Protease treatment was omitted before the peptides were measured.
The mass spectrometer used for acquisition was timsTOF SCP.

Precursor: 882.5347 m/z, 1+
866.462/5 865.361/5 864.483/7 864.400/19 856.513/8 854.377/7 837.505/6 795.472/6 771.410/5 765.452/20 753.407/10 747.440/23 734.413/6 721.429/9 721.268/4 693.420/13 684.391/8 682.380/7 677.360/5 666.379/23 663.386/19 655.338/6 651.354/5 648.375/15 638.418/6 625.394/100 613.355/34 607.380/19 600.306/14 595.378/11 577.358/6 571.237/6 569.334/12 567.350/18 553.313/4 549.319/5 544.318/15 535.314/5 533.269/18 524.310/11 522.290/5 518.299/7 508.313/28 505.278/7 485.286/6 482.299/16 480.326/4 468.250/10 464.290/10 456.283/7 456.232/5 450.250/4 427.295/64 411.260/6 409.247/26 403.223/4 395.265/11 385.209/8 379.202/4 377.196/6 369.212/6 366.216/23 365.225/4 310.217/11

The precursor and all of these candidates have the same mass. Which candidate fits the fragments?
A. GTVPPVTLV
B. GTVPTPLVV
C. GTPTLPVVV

Choice B (GTVPTPLVV). Matched b and y ions per candidate: 2 for A, 6 for B and 2 for C.

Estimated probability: 0.99
Interpreted peaks: int(PLV) at 310.217, int(PTPL) at 409.247, int(TPLV) at 411.260, y(4) at 427.295, b(5) at 456.232, int(PTPLV) at 508.313, b(6) at 553.313, y(6)-H2O at 607.380, y(6) at 625.394, b(7)-H2O at 648.375, b(7) at 666.379, b(8)-H2O at 747.440, b(8) at 765.452